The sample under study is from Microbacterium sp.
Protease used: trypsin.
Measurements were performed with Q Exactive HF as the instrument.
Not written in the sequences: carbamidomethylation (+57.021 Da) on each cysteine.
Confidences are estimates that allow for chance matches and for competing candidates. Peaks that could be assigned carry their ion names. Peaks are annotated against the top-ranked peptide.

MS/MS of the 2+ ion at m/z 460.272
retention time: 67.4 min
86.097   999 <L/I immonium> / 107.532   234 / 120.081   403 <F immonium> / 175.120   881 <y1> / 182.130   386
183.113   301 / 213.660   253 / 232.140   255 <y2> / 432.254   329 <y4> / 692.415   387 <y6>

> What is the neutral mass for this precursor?
Applying (m/z − 1.00728) × 2 yields 918.529 Da.

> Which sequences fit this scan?
QVFLSIGR
Certainty: very high, 99%